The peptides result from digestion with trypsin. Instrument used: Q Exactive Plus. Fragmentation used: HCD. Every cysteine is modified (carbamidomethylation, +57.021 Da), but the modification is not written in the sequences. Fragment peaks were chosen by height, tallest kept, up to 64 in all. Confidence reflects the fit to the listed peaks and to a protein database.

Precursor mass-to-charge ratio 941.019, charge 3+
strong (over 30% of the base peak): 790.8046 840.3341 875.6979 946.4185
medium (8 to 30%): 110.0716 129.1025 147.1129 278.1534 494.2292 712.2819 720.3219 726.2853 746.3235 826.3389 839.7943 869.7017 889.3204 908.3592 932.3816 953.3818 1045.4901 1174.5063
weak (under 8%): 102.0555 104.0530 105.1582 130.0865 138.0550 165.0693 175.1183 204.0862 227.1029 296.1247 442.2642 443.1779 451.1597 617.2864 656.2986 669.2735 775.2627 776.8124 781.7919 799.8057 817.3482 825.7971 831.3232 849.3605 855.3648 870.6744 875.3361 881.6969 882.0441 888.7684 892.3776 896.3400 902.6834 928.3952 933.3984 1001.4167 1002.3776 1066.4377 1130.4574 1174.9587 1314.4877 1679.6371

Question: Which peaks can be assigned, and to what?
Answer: 102.0555 (immonium E), 104.0530 (immonium M), 110.0716 (immonium H), 129.1025 (y1-H2O), 130.0865 (y1-NH3), 147.1129 (y1), 227.1029 (PE internal), 278.1534 (y2), 443.1779 (EPES internal), 494.2292 (y4), 617.2864 (b5), 656.2986 (y11^2), 669.2735 (PEPESE internal), 720.3219 (y6), 746.3235 (b6), 775.2627 (b13-H3PO4^2), 817.3482 (b7), 839.7943 (b14-H3PO4^2), 849.3605 (y7), 888.7684 (b14^2), 889.3204 (b15-H3PO4^2), 896.3400 (y15-H3PO4^2), 908.3592 (precursor-H3PO4^3), 928.3952 (y8-H2O), 932.3816 (b8), 946.4185 (y8), 1001.4167 (b9-H3PO4), 1002.3776 (b17-H3PO4^2), 1045.4901 (y9), 1130.4574 (b10-H3PO4), 1174.5063 (y10)

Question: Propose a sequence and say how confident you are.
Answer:
1. RCQTAEADS(+79.97)ES(+79.97)DHEVPEPESEMK (almost certain, 99%)

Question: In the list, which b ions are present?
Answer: b5, b6, b7, b8 and b14.

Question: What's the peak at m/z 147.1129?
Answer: Peak at m/z 147.1129, assigned y1: the last residue (K), charge 1+.

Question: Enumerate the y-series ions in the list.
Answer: y1, y2, y4, y6, y7, y8, y9, y10 and y11.

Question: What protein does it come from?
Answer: Condensin complex subunit 3 (NCAPG, Q9BPX3), residues 965 to 987.